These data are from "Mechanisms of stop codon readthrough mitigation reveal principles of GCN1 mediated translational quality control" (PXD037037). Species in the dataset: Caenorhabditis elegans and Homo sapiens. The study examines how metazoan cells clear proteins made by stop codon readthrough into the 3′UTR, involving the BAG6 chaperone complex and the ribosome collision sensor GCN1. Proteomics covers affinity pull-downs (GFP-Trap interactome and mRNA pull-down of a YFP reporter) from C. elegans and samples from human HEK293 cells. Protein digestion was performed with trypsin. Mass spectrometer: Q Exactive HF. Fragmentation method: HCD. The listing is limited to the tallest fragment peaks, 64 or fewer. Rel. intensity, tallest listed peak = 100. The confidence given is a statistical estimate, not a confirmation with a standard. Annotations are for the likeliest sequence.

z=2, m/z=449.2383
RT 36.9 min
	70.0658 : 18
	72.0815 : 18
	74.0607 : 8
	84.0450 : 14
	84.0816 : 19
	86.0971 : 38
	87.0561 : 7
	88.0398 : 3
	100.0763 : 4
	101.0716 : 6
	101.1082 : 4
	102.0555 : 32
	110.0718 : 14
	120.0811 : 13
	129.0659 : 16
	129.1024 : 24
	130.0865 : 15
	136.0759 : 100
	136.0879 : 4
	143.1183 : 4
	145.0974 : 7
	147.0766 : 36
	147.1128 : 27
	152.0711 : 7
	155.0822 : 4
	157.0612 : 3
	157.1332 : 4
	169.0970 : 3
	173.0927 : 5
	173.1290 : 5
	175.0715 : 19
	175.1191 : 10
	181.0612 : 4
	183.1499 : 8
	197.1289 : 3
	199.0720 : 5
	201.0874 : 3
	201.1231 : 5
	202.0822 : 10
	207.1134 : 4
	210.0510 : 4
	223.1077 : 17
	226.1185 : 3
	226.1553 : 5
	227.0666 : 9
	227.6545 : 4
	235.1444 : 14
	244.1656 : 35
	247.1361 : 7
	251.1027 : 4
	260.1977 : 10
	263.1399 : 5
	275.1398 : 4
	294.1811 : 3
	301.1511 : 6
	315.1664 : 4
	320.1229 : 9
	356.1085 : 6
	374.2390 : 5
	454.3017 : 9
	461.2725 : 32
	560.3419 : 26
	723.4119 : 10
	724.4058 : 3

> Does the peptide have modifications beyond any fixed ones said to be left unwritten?
No, there is none to report.

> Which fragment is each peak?
72.0815 → immonium V
84.0816 → immonium K-NH3
86.0971 → immonium L/I
87.0561 → immonium N
101.1082 → immonium K
129.1024 → y_1-H2O
130.0865 → y_1-NH3
136.0759 → immonium Y
147.0766 → a_2
147.1128 → y_1
157.0612 → b_2-H2O
175.0715 → b_2
202.0822 → SN internal
223.1077 → SY-CO internal
235.1444 → YV-CO internal
251.1027 → SY internal
260.1977 → y_2
263.1399 → YV internal
301.1511 → VSN internal
315.1664 → SNL internal
320.1229 → b_3-H2O
374.2390 → y_3
461.2725 → y_4
560.3419 → y_5
723.4119 → y_6

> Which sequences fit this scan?
SSYVSNLK
ID confidence: firm, 99%
Could also be: nothing close

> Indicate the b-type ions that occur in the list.
b2.